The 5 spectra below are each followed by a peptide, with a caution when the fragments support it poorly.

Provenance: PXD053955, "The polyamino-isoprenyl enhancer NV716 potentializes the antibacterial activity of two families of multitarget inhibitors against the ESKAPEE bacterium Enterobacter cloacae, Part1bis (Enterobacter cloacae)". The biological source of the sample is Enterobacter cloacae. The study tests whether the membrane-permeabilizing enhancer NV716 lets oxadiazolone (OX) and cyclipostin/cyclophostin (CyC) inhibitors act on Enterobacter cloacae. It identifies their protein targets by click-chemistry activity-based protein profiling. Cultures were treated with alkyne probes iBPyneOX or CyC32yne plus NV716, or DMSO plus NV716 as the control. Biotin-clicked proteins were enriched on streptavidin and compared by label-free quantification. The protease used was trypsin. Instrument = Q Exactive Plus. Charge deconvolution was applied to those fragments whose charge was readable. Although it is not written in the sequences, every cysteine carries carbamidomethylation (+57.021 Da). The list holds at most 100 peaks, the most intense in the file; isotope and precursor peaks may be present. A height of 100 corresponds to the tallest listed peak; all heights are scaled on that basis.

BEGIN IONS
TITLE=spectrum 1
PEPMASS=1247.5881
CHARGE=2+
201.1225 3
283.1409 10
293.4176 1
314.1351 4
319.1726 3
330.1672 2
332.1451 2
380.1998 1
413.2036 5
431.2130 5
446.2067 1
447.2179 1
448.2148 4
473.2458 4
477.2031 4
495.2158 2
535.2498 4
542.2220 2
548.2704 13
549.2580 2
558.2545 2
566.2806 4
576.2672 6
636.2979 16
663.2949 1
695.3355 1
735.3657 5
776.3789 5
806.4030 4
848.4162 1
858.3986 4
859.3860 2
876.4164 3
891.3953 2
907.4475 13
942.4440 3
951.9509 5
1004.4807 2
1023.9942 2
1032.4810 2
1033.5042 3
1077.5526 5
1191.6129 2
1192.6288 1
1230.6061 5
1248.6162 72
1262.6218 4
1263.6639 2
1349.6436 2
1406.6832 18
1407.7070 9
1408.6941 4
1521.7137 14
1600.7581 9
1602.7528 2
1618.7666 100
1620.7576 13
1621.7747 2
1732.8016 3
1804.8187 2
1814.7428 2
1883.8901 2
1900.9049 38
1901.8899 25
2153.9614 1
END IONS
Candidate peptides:
  VTETYPANPN[Deamidated]GSANGITAVTSESGR (confidence 99%)
Modifications: deamidation on N10
Cleavages seen: 19 of 24
Taxon: Enterobacter cloacae
Peak labels: {"319.1726": "y3", "448.2148": "y4", "535.2498": "y5", "636.2979": "y6", "735.3657": "y7", "806.4030": "y8", "907.4475": "y9", "1077.5526": "y11", "1191.6129": "y12", "1262.6218": "y13", "1349.6436": "y14", "1406.6832": "y15", "1521.7137": "y16", "1618.7666": "y17", "1732.8016": "y18", "1900.9049": "y20", "1032.4810": "y21 2+", "201.1225": "b2", "330.1672": "b3", "431.2130": "b4", "876.4164": "b8", "695.3355": "y15-NH3 2+", "1600.7581": "y17-H2O", "1883.8901": "y20-NH3", "942.4440": "y20-NH3 2+", "413.2036": "b4-H2O", "576.2672": "b5-H2O", "858.3986": "b8-H2O", "859.3860": "b8-NH3", "848.4162": "a8", "283.1409": "PAN internal", "314.1351": "TET-H2O internal", "332.1451": "TET internal", "446.2067": "YPAN internal", "495.2158": "PANPN[Deamidated] internal", "542.2220": "PN[Deamidated]GSAN internal"}

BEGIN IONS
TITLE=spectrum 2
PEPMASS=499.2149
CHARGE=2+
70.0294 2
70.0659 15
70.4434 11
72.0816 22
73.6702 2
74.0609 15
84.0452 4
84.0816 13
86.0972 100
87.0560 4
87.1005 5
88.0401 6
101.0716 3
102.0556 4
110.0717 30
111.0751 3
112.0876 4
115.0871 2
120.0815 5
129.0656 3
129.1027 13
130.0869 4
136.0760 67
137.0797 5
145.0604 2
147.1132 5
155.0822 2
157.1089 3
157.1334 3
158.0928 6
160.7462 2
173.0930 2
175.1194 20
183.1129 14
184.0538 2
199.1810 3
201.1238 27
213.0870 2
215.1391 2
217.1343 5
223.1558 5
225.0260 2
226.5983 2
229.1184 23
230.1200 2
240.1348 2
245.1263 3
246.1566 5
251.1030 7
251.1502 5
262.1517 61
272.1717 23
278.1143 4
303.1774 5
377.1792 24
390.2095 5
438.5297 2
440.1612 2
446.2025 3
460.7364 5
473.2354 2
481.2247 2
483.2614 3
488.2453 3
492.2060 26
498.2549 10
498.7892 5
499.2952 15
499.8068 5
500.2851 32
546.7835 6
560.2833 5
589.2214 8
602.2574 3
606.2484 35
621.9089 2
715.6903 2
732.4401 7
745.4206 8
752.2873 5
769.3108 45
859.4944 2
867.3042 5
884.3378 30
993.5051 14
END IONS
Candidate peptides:
  LDYNN[Deamidated]DSR (confidence 99%)
Modifications: deamidation on N5
Cleavages seen: 7 of 7
Peak labels: {"175.1194": "y1", "262.1517": "y2", "377.1792": "y3", "492.2060": "y4", "606.2484": "y5", "769.3108": "y6", "884.3378": "y7", "229.1184": "b2", "157.1089": "y1-H2O", "158.0928": "y1-NH3", "245.1263": "y2-NH3", "589.2214": "y5-NH3", "752.2873": "y6-NH3", "201.1238": "a2", "278.1143": "YN internal", "86.0972": "immonium L/I", "87.0560": "immonium N", "88.0401": "immonium D", "112.0876": "immonium R-NH3", "136.0760": "immonium Y", "87.1005": "immonium L/I 13C", "137.0797": "immonium Y 13C", "230.1200": "b2 13C"}

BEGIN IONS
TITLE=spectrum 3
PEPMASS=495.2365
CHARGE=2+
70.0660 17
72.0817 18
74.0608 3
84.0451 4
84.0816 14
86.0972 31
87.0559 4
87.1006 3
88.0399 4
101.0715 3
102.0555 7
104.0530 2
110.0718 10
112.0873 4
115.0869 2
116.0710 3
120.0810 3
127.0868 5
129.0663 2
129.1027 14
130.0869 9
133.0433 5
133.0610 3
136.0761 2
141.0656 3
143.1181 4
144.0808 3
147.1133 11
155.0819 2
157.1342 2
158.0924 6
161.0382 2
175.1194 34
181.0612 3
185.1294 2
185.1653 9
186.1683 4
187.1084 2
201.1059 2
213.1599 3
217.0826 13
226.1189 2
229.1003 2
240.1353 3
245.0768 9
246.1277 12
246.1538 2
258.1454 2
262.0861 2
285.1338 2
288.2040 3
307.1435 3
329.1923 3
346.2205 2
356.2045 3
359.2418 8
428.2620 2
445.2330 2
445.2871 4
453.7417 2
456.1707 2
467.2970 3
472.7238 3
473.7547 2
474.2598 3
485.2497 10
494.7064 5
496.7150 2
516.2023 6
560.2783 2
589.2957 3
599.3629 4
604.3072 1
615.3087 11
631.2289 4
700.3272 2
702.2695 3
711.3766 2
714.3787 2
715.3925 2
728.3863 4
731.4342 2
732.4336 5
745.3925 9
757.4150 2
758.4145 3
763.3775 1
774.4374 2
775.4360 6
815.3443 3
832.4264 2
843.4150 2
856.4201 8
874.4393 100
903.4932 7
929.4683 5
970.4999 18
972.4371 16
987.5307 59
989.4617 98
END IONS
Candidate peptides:
  N[Deamidated]ERDDALR (confidence 99%)
Modifications: deamidation on N1
Cleavages seen: 7 of 7
Taxon: Enterobacter cloacae
Peak labels: {"175.1194": "y1", "288.2040": "y2", "359.2418": "y3", "474.2598": "y4", "589.2957": "y5", "745.3925": "y6", "874.4393": "y7", "245.0768": "b2", "516.2023": "b4", "631.2289": "b5", "702.2695": "b6", "815.3443": "b7", "158.0924": "y1-NH3", "856.4201": "y7-H2O", "88.0399": "a1", "217.0826": "a2", "989.4617": "parent", "84.0451": "immonium E-H2O", "86.0972": "immonium L/I", "102.0555": "immonium E", "112.0873": "immonium R-NH3", "87.1006": "immonium L/I 13C"}

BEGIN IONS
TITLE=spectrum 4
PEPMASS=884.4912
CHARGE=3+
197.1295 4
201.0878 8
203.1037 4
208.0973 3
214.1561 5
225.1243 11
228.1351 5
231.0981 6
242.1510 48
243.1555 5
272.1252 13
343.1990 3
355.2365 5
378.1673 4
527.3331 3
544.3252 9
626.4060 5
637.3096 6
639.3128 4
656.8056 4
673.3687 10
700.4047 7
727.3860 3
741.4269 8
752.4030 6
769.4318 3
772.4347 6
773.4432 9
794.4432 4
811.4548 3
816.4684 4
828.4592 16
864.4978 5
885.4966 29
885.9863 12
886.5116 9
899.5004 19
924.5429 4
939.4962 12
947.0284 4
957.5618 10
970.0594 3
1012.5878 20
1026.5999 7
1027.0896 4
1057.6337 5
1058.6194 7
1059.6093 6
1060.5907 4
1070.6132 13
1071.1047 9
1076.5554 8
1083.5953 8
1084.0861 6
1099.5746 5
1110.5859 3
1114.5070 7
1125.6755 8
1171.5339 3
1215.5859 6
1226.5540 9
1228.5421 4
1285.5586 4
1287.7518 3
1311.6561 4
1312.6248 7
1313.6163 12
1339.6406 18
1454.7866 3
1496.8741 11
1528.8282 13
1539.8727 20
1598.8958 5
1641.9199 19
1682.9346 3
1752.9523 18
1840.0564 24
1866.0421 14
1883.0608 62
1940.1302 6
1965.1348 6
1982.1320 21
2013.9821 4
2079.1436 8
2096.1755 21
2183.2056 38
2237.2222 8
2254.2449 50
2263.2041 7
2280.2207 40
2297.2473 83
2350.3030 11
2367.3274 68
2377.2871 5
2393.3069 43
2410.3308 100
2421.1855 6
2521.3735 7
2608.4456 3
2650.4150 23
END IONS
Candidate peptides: unknown

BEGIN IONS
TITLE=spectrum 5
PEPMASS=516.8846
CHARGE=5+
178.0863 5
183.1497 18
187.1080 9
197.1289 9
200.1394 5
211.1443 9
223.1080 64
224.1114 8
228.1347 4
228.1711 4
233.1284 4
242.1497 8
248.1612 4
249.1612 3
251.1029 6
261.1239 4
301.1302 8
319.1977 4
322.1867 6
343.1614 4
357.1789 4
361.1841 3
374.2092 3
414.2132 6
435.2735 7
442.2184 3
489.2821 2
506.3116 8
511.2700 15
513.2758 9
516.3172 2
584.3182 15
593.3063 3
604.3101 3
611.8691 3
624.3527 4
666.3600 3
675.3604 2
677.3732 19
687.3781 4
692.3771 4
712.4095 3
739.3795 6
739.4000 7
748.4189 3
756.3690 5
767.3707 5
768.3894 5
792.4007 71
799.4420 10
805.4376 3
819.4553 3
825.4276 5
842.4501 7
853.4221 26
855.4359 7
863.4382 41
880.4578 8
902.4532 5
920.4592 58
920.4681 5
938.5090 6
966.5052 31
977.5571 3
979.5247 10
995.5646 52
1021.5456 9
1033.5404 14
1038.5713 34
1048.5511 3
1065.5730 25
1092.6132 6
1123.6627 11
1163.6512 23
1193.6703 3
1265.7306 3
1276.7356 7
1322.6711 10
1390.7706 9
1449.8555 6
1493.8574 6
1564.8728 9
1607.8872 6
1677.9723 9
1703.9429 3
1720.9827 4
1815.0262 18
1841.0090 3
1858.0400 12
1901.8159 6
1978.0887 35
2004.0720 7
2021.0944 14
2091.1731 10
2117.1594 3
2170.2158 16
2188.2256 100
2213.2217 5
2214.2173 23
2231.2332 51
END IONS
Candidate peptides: unidentified